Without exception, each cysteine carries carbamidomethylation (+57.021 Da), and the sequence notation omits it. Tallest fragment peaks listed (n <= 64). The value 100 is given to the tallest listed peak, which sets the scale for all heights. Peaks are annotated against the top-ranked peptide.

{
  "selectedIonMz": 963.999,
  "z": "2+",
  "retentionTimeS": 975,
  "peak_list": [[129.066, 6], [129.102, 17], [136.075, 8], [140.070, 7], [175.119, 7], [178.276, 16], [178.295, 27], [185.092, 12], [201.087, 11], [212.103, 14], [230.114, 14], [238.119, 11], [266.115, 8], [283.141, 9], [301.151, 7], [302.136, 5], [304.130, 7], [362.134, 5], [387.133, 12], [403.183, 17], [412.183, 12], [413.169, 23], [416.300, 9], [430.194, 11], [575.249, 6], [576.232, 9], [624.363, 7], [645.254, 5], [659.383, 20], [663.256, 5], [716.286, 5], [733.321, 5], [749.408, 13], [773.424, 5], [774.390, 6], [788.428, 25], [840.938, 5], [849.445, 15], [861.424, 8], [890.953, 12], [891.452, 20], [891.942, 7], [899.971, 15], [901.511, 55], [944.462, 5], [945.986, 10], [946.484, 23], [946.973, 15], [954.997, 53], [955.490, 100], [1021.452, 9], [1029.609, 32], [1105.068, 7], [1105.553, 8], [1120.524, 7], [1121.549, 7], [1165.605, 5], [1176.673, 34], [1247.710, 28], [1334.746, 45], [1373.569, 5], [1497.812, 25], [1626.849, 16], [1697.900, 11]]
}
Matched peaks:
ion	m/z
y1-H2O	129.102
immonium Y	136.075
internal-AE	201.087
b2-H2O	212.103
b2	230.114
b3-H2O	283.141
b3	301.151
internal-TAE	302.136
b4-H2O	412.183
b4-NH3	413.169
y3	416.300
b4	430.194
b5-H2O	575.249
b5-NH3	576.232
y10²⁺	624.363
y5	659.383
b6-NH3	663.256
b7-H2O	733.321
y12²⁺	749.408
y6	788.428
y14-NH3²⁺	840.938
y14²⁺	849.445
b15²⁺	890.953
y15-NH3²⁺	891.452
y15²⁺	899.971
y7	901.511
prec-H2O²⁺	954.997
prec-NH3²⁺	955.490
y8	1029.609
y9	1176.673
y10	1247.710
y11	1334.746
y12	1497.812
y13	1626.849
y14	1697.900
Putative IDs:
1) QTAEYSAFKLENERLK	very strong, 99%
Molecular formula: C85H135N23O28; Monoisotopic mass: 1925.9847 Da; Protein match: Outer dense fiber protein 2 (Odf2, A3KGV1); Residues: 497-512
Apparently also in the isolation window: CPECCVVCSPGSFNPR [z=2] - y1 175.119, b3 387.133, y7 774.390, y8 861.424, y9 1021.452, y10 1120.524

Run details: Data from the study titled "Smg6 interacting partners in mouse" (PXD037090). The biological source of the sample is Mus musculus. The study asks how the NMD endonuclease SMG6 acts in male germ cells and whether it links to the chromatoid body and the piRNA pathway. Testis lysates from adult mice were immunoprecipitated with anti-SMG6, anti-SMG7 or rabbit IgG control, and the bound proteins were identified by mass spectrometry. The sample: material: chromatoid body from testis; genotype: control (Smg6 floxed, Ngn3-Cre negative); extract: DDX4 immunoprecipitation (chromatoid body isolation). Digestion was done with trypsin. Instrument: LTQ Orbitrap Elite, HCD.